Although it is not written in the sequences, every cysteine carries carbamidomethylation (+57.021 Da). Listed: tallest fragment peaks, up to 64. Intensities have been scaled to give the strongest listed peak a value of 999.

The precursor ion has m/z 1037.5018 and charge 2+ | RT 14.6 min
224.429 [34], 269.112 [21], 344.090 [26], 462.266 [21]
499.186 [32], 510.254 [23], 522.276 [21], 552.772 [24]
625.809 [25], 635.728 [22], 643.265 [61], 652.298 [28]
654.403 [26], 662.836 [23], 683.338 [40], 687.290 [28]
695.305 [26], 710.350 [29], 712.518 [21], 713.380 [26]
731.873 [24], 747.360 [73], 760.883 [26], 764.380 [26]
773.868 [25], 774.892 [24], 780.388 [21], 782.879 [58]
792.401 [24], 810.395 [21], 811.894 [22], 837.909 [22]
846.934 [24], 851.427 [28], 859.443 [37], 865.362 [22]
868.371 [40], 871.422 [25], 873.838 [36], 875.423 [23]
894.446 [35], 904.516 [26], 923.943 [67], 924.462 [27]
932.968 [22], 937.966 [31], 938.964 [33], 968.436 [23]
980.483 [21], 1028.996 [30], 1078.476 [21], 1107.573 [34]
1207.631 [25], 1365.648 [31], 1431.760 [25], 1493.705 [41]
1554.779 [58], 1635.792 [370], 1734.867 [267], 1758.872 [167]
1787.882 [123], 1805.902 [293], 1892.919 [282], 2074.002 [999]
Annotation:
- y2, 269.11
- y5, 510.25
- y8, 780.39
- y9, 851.43
- y11, 1107.57
- y14, 1431.76
- y17, 1758.87
- b6, 643.27
- b8, 868.37
- b13, 1365.65
- b13²⁺, 683.34
- b14, 1493.71
- b14²⁺, 747.36
- b15²⁺, 782.88
- b16, 1635.79
- b17, 1734.87
- b18, 1805.90
- b19, 1892.92
- y17-NH3²⁺, 871.42
- b10-NH3, 1078.48
- b15-H2O²⁺, 773.87
- b18-H2O, 1787.88
- b18-H2O²⁺, 894.45
- b19-H2O²⁺, 937.97
- parent-NH3²⁺, 1029.00
- parent, 2074.00
Best match: DLSPDDPQVQKAAQAAVASY (firm, 99%)
Calculated monoisotopic mass: 2073.0015 Da | Explained intensity: 75% | Bond coverage: 13 of 19 | Source protein: Cystatin-M (CST6, Q15828) | Precursor neutral mass: 2072.989 Da | Peptide ends: one end was not made by the enzyme | Order not shown by the fragments: D1-S3, P4-D6, P7-Q8, Q10-K11

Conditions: The sample comes from Homo sapiens. Enzyme: trypsin. The instrument was timsTOF Pro, and the fragmentation method was CID.